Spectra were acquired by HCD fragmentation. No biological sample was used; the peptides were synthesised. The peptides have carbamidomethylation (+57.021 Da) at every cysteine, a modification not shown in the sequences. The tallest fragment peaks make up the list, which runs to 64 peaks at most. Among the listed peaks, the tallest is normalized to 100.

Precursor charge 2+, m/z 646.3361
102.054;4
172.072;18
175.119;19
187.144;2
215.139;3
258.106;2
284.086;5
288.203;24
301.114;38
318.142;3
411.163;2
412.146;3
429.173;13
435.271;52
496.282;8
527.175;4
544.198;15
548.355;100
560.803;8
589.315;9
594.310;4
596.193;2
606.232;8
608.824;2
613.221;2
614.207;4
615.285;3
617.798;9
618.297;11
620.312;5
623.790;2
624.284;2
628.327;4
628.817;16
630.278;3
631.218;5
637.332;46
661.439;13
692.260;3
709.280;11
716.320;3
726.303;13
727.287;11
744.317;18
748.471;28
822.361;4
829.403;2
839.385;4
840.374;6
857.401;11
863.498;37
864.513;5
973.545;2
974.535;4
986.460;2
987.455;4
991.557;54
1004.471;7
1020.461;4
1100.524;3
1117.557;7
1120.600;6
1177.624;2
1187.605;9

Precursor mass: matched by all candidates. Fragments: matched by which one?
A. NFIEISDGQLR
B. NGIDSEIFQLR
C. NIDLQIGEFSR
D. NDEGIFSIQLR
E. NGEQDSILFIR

NGEQDSILFIR (E). In terms of matched b and y ions, the counts are 6 for A, 9 for B, 4 for C, 6 for D and 21 for E.

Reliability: 99%
Ion assignments: 102.054 = imm(E) | 172.072 = b2 | 175.119 = y1 | 258.106 = internal-EQ | 284.086 = b3-NH3 | 288.203 = y2 | 301.114 = b3 | 411.163 = b4-H2O | 412.146 = b4-NH3 | 429.173 = b4 | 435.271 = y3 | 496.282 = y8(2+) | 527.175 = b5-NH3 | 544.198 = b5 | 548.355 = y4 | 560.803 = y9(2+) | 589.315 = y10(2+) | 613.221 = b6-H2O | 614.207 = b6-NH3 | 637.332 = parent-H2O(2+) | 661.439 = y5 | 716.320 = a7 | 726.303 = b7-H2O | 727.287 = b7-NH3 | 744.317 = b7 | 748.471 = y6 | 829.403 = a8 | 839.385 = b8-H2O | 840.374 = b8-NH3 | 857.401 = b8 | 863.498 = y7 | 973.545 = y8-H2O | 974.535 = y8-NH3 | 986.460 = b9-H2O | 991.557 = y8 | 1004.471 = b9 | 1100.524 = b10-NH3 | 1117.557 = b10 | 1120.600 = y9 | 1177.624 = y10